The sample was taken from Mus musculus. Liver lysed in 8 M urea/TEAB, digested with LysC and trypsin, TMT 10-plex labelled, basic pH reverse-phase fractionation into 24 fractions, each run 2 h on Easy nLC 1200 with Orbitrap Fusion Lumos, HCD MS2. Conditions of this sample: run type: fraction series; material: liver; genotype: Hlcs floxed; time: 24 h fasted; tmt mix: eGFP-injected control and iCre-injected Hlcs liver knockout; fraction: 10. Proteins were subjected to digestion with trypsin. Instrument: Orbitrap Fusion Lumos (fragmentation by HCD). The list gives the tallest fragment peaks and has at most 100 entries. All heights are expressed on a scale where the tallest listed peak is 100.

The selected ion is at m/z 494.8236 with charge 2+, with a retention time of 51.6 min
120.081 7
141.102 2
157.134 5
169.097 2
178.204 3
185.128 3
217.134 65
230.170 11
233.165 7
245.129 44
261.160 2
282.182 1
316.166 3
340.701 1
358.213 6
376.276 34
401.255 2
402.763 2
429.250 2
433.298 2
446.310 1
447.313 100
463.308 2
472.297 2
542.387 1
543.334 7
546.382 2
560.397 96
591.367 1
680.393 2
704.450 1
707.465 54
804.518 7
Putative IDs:
1. LAPFIAK[TMT6plex] | likely
2. IAPFIAK[TMT6plex] | unlikely
These differ only by I and L, which have the same mass.
Neutral mass: 987.633 Da
Peak identities (best match): 376.276: y(1); 447.313: y(2); 560.397: y(3); 707.465: y(4); 804.518: y(5); 402.763: y(5)++; 185.128: b(2); 282.182: b(3); 429.250: b(4); 542.387: y(3)-H2O; 157.134: a(2); 401.255: a(4); 141.102: int. AP-CO; 169.097: int. AP; 217.134: int. PF-CO; 233.165: int. FI-CO; 245.129: int. PF; 261.160: int. FI; 316.166: int. APF; 358.213: int. PFI; 120.081: imm. F; 230.170: intact tag